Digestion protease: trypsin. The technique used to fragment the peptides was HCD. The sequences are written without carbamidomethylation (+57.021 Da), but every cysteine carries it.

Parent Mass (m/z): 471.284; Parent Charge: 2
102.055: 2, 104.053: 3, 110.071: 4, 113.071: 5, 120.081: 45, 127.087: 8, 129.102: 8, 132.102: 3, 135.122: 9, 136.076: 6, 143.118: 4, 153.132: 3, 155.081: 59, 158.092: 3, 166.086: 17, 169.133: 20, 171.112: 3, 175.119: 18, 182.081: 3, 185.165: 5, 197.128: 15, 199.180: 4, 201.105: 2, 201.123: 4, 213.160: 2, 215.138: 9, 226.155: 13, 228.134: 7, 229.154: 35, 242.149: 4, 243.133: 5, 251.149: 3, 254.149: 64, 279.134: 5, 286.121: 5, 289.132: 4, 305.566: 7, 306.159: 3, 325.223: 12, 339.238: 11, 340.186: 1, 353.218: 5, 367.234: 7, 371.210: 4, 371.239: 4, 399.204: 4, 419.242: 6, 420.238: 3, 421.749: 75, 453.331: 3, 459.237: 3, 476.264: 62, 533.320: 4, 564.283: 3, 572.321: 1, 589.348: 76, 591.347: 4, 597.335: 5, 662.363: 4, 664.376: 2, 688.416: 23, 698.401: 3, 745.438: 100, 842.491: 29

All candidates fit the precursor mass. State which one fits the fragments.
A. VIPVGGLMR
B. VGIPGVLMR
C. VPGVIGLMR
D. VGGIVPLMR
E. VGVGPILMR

C.

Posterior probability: 0.99
Annotated peaks:
745.438: y7
589.348: y5
421.749: y8²⁺
254.149: b3
476.264: y4
155.081: PG internal
842.491: y8
688.416: y6
169.133: a2
175.119: y1
197.128: b2
226.155: a3
325.223: a4
127.087: PG-CO internal
367.234: PGVI internal
419.242: y3
185.165: VI-CO internal
353.218: b4
289.132: y2-NH3
143.118: IG-CO internal
104.053: imm(M)
459.237: y4-NH3
171.112: IG internal
306.159: y2
158.092: y1-NH3
213.160: VI internal
572.321: y5-NH3